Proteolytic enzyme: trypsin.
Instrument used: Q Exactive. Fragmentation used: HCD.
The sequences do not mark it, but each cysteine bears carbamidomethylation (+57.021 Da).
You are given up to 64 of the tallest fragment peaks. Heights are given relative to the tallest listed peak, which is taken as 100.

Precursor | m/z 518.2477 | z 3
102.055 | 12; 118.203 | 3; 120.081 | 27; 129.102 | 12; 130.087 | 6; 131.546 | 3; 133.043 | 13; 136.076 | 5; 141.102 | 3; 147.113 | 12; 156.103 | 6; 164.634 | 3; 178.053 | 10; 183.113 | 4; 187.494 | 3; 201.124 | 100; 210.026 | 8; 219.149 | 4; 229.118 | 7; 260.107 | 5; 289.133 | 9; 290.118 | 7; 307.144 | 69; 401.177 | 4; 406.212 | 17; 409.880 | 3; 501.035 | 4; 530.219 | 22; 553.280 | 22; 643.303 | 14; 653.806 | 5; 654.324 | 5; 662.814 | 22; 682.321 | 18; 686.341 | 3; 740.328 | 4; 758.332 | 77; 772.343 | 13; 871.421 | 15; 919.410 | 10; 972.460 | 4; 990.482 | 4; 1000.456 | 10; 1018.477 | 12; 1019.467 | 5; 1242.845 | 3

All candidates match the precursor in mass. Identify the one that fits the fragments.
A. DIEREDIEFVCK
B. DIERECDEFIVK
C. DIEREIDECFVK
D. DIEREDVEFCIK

A, namely DIEREDIEFVCK.

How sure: 0.99
Peak labels: y1 at 147.113, y2 at 307.144, y3 at 406.212, y4 at 553.280, y5 at 682.321, y10(2+) at 662.814, b2 at 229.118, b5 at 643.303, b6 at 758.332, b7 at 871.421, b8 at 1000.456, y1-H2O at 129.102, y1-NH3 at 130.087, y2-H2O at 289.133, y2-NH3 at 290.118, y10-H2O(2+) at 653.806, b6-H2O at 740.328, a2 at 201.124, a8 at 972.460, internal VC at 260.107, internal RED at 401.177, internal ERED at 530.219, E immonium at 102.055, F immonium at 120.081, C(cam) immonium at 133.043